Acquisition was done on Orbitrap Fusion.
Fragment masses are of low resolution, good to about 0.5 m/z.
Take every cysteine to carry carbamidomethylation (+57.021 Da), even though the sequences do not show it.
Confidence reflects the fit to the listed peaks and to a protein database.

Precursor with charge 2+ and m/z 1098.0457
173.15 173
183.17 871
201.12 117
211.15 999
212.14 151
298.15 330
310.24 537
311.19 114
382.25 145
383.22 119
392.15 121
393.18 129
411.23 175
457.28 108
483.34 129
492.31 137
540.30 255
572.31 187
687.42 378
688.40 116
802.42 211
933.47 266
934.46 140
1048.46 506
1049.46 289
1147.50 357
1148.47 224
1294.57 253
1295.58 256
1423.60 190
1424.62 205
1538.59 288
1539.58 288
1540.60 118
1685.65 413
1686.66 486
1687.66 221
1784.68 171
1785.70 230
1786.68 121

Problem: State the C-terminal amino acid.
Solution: Lysine [K].

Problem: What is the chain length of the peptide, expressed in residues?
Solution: 20 amino acid residues.

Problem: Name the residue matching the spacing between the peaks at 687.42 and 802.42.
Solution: The step is 115.00; aspartate (D) has residue mass 115.03 and matches it.

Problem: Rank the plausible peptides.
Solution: SLPIVFDEFVDMDFGTGAVK(+8)
Est. probability: 0.99
Lower-ranked matches: none found

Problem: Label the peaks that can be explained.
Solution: 183.17 [b2-H2O], 1048.46 [y10 or b9], 1686.66 [y15 iso1], 1685.65 [y15], 687.42 [y7], 1147.50 [y11], 298.15 [b3], 1538.59 [y14], 1539.58 [y14 iso1], 933.47 [y9], 1295.58 [y12 iso1], 540.30 [y6], 1294.57 [y12], 1148.47 [y11 iso1], 802.42 [y8], 1424.62 [y13 iso1], 1423.60 [y13], 411.23 [b4], 173.15 [a2], 1784.68 [y16], 382.25 [y4], 934.46 [y9 iso1], 492.31 [b5-H2O], 393.18 [b4-H2O], 483.34 [y5], 201.12 [b2], 688.40 [y7 iso1]